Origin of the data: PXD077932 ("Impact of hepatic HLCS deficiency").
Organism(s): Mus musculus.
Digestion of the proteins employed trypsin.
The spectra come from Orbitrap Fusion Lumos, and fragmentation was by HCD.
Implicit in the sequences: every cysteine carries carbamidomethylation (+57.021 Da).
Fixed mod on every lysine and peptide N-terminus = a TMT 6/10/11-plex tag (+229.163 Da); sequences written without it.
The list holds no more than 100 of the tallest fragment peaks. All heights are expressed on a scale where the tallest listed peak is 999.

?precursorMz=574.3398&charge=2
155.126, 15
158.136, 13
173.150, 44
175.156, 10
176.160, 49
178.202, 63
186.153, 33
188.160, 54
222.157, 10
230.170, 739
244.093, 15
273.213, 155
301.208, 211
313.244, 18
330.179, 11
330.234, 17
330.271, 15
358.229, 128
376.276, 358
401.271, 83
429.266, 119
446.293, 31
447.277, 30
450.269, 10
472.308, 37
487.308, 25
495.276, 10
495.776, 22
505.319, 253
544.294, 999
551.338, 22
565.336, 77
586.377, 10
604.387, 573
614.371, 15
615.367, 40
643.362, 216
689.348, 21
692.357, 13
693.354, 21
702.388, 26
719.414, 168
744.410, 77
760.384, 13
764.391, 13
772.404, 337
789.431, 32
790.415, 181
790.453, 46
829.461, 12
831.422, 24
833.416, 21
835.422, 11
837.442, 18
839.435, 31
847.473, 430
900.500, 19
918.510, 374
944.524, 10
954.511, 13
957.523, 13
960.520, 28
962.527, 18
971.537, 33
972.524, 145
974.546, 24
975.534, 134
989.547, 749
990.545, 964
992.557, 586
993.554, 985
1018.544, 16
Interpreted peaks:
ion	m/z
y1	376.276
y2	505.319
y3	604.387
y4	719.414
y5	790.453
y6	847.473
b1	301.208
b2	358.229
b3	429.266
b4	544.294
b5	643.362
b6	772.404
y2-H2O	487.308
y3-H2O	586.377
y4-NH3	702.388
y6-H2O	829.461
a1	273.213
a2	330.234
a3	401.271
a5	615.367
a6	744.410
prec-H2O^2	565.336
internal GAD	244.093
cleaved tag	230.170
Possible identities: {"AGADVEK": "secure"}
Formula: C44[13C]8H88N10[15N]2O16
Share of listed intensity explained: 50%
Cleavages seen: 6 of 6
Species: Mus musculus
Observed mass: 1146.665 Da
Residues whose order the peaks leave open: none